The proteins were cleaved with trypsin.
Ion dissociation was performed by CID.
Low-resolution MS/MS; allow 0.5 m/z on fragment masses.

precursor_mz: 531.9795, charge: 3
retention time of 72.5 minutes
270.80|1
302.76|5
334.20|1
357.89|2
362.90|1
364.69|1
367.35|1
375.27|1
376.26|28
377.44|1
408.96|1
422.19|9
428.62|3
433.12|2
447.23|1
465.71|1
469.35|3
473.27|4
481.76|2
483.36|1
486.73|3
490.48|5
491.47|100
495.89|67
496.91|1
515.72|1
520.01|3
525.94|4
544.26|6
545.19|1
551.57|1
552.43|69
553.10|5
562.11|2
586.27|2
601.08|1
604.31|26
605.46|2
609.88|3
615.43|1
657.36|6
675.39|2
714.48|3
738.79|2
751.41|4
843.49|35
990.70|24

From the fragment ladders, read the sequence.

For precursor m/z 531.9795 and charge 3+: neutral mass 1592.917 Da.

y series, reading in from the C-terminus, initial value water plus a proton (19.018):
y1 376.26: +357.24 = K(+229.16)
y2 491.47: +115.21 = D
y3 604.31: +112.84 = L/I
y4 751.41: +147.10 = F
From the final y ion to the full peptide (MH+): 842.51 = an open gap

b ladder, read from the N-terminal end, beginning with a proton (1.007):
b? 544.26: +543.25 = a mass that would fit Q + W, after taking off the terminal +229.16
b? 657.36: +113.10 = L/I
b? 714.48: +57.12 = G
b? 843.49: +129.01 = E
b? 990.70: +147.21 = F
How far from the last b ion to MH+ minus water? 585.21 = an open gap

Together the steps give [gap 543.25]LGEFLDK[TMT6plex], with each open stretch written as its mass. L stands for leucine or isoleucine, which have the same mass.

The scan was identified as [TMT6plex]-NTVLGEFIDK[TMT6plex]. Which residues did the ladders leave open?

[TMT6plex]-NTV accounts for the 543.25 gap (calc. 543.322).
The peptide's calculated mass is 1592.918 Da.

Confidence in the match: secure, 99%
Explained peaks: {"y3++": 302.76, "y1": 376.26, "y1 iso1": 377.44, "b6++": 422.19, "y6++": 469.35, "y2-H2O": 473.27, "b7-H2O++": 486.73, "y2": 491.47, "b7++": 495.89, "b3": 544.26, "b3 iso1": 545.19, "b8++": 552.43, "y3-H2O": 586.27, "y3": 604.31, "y3 iso1": 605.46, "b9++": 609.88, "b4": 657.36, "b5": 714.48, "y4": 751.41, "b6": 843.49, "b7": 990.70}